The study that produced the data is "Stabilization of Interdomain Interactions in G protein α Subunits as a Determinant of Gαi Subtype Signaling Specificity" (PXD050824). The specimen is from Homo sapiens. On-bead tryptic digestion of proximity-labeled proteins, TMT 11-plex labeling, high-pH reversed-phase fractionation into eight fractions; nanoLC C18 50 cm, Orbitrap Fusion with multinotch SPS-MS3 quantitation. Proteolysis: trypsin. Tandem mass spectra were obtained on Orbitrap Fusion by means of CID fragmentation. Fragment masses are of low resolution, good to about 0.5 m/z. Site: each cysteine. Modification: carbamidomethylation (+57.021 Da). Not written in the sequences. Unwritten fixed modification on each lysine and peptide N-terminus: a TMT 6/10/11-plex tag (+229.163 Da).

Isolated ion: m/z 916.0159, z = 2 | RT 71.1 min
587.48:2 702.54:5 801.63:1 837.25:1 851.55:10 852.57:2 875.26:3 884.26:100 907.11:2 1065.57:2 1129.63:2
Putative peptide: KDVDGAYM(ox)TK, probability 65% or KDVDAAYM(ox)SK, probability 25%
The fragments do not clearly separate these candidates.
Explained peaks, taking the likeliest candidate:
- 587.48: b1
- 702.54: b2
- 801.63: b3